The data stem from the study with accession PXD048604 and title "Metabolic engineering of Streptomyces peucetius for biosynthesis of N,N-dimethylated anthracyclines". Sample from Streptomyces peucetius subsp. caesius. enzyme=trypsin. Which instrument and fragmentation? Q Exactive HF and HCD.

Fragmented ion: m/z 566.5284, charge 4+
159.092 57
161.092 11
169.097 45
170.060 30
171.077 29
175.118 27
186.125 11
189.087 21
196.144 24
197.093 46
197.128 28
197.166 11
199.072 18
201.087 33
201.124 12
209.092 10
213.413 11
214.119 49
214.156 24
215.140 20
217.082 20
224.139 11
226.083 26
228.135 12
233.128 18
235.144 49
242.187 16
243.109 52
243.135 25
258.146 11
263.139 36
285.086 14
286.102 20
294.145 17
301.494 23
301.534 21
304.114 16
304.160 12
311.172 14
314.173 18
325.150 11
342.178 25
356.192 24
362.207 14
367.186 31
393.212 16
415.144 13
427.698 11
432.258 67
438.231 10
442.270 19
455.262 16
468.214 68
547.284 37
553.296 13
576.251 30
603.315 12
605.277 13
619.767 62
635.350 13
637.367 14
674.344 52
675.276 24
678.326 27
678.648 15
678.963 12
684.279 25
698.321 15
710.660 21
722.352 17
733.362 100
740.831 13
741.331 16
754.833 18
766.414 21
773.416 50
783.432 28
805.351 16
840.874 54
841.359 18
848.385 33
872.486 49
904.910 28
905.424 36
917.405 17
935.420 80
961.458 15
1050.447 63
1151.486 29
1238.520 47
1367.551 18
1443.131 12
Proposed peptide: VNQIKAEIESTDSDWDREK
Chance of being right: 0.99
Close rivals: -
Modifications: none
Error: +3.6 ppm
Share of listed intensity explained: 61%
Bond coverage: 15 of 18
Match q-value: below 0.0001
Protein match: Chaperonin GroEL (groL, A0ABY6IDB0)
Protein positions: 346-364
Protein's organism: Streptomyces peucetius
Precursor neutral mass: 2262.084 Da
Residues the ladder does not order: V1-N2, R17-K19
Assigned peaks:
- 733.362: y5
- 935.420: y7
- 468.214: y7(2+)
- 432.258: y3
- 1050.447: y8
- 619.767: y10(2+)
- 159.092: immonium W
- 840.874: y14(2+)
- 243.109: internal-NQ
- 214.119: b2
- 1238.520: y10
- 197.093: b2-17
- 547.284: y4
- 201.087: internal-AE
- 848.385: y6
- 367.186: y5(2+)
- 576.251: y9(2+)
- 171.077: internal-ST-18
- 1151.486: y9
- 783.432: b7
- 904.910: y15(2+)
- 243.135: internal-EI
- 342.178: b3
- 684.279: y11(2+)
- 675.276: y11-18(2+)
- 356.192: internal-NQI
- 189.087: internal-ST
- 766.414: b7-17
- 286.102: internal-STD-18
- 217.082: internal-ES
- 215.140: internal-EI-28
- 314.173: internal-AEI
- 1367.551: y11
- 199.072: internal-ES-18
- 917.405: y7-18
- 242.187: internal-IK
- 741.331: y12(2+) isotope
- 805.351: y13(2+)
- 304.114: internal-STD
- 455.262: b4
- 961.458: y16(2+)
- 637.367: b6-17
- 740.831: y12(2+)
- 325.150: b3-17
- 186.125: a2
- 161.092: internal-ST-28
- 258.146: y2-18
- 438.231: b4-17